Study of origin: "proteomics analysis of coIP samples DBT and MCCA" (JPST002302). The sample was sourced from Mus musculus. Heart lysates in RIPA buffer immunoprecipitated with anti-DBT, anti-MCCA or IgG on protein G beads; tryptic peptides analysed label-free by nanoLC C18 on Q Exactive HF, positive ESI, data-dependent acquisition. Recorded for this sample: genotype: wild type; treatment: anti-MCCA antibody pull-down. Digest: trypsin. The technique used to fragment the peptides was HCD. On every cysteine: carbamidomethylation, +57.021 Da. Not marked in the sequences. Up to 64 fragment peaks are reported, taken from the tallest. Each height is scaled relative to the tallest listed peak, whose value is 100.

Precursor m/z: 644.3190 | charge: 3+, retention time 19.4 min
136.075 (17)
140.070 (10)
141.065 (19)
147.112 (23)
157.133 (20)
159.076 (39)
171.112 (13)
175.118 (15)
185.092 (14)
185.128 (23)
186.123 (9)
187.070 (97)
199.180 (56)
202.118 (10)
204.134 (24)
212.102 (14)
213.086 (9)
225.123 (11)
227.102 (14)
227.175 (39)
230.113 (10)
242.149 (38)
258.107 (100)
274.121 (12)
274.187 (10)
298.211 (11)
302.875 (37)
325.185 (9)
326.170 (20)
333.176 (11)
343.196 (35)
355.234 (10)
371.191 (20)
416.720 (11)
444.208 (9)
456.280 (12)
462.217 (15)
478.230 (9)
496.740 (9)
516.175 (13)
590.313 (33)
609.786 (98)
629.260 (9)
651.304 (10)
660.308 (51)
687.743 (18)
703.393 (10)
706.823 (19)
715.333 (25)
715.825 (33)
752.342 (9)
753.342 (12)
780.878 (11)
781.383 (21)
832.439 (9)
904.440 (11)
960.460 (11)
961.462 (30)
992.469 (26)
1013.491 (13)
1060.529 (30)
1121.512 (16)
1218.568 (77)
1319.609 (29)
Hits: {"GEALLQTPECEIKEEGK": "99%"}
Modifications: only the fixed ones
Calculated mass: 1929.9354 Da
Mass error: -0.1 ppm
Bonds covered: 14 of 16
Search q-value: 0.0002
Order not fixed by the main ion series: G1-E2, L5-Q6
Fragment assignments:
147.112  y1+
204.134  y2+
333.176  y3+
462.217  y4+
590.313  y5+
703.393  y6+
832.439  y7+
416.720  y7++
992.469  y8+
496.740  y8++
1121.512  y9+
1218.568  y10+
609.786  y10++
1319.609  y11+
660.308  y11++
780.878  y13++
187.070  b2+
258.107  b3+
371.191  b4+
186.123  y2-H2O+
444.208  y4-H2O+
343.196  y6-H2O++
651.304  y11-H2O++
715.333  y12-H2O++
715.825  y12-NH3++
159.076  a2+
230.113  a3+
157.133  internal AL-CO
185.128  internal AL
199.180  internal LL-CO
227.102  internal PE
227.175  internal LL
242.149  internal LQ
298.211  internal ALL
355.234  internal LLQ
456.280  internal LLQT
516.175  internal PECE
629.260  internal PECEI